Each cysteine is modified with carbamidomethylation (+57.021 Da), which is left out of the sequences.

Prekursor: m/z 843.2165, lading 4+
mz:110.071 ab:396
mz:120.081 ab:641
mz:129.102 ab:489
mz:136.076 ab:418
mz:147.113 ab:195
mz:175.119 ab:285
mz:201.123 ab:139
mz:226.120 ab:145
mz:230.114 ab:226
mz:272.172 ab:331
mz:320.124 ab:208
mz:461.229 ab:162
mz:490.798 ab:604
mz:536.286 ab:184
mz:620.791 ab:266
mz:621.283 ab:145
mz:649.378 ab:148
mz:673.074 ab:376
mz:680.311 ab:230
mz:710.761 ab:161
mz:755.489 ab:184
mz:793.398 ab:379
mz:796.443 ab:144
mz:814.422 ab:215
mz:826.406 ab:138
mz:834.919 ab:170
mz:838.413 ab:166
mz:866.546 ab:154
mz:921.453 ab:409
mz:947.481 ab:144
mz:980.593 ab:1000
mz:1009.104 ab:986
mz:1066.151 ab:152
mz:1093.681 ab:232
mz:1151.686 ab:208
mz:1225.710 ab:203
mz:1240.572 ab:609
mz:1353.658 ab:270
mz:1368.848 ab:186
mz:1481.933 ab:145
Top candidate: TQANHGALQFGDIPTSHLLFKLPQELLKPR
Certainty: near certain
Other candidates: none in contention
Modifications: none | Monoisotopic mass: 3368.8357 Da | Precursor mass error: +0.3 ppm | Share of listed intensity explained: 76% | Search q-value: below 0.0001 | Protein match: Laminin subunit alpha-3 (LAMA3, Q16787) | Organism: Homo sapiens | Stretches of unproven order: T1-Q2, A3-A7, G11-D12, P14-S16, H17-L18, F20-K21, P23-Q24, E25-K28
Assignments:
110.071	immonium H
120.081	immonium F
175.119	y1
226.120	int PQ
230.114	b2
272.172	y2
320.124	int FGD
461.229	b9(2+)
490.798	y8(2+)
536.286	int PTSHL
620.791	b12(2+)
673.074	y17(3+)
680.311	b7
710.761	y18(3+)
755.489	y6
793.398	b8
866.546	y14(2+)
921.453	b9
980.593	y8
1009.104	y17(2+)
1093.681	y9
1151.686	y20(2+)
1240.572	b12
1353.658	b13
1368.848	y11
1481.933	y12

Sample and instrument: Organism: Homo sapiens. Conditions of this sample: material: integrin adhesion complexes from keratinocytes; time: 72 h culture; extract: DTBP-crosslinked integrin adhesion complex isolation, in-gel trypsin digestion. Proteins were cut into peptides with trypsin. The mass spectrometer used for acquisition was Q Exactive HF.